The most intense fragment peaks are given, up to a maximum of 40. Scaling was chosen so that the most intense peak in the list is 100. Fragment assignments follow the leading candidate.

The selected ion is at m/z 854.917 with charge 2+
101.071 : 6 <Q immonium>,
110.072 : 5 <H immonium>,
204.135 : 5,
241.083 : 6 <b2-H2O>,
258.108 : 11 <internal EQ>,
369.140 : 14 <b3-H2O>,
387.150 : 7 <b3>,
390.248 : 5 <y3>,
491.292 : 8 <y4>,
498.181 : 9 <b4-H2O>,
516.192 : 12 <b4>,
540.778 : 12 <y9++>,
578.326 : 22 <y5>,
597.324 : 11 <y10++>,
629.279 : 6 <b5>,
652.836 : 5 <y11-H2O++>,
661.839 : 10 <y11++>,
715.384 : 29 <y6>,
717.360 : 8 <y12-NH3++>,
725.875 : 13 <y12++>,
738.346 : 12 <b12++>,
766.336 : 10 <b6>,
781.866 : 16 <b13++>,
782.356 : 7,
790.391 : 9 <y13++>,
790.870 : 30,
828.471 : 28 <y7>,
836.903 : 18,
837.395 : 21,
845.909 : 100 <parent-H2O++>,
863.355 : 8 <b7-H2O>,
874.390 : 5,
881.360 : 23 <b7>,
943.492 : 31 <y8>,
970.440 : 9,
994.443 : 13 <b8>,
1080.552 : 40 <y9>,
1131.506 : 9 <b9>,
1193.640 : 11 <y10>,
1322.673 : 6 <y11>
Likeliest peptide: EEQELHDIHSTRSK (confident, 99%)
Explained intensity: 85%
Backbone bonds with an ion: 13 of 13
From protein: Neuronal membrane glycoprotein M6-a (GPM6A, P51674)
Position in protein: 258-271
Stretches of unproven order: none

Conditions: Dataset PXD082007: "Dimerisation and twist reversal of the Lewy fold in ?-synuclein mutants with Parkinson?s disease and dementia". The sample was sourced from Homo sapiens. Recorded for this sample: material: brain; extract: sarkosyl-insoluble fraction; method: label-free LC-MS/MS, Q Exactive Plus. Proteolytic enzyme: trypsin. Fragmented by HCD.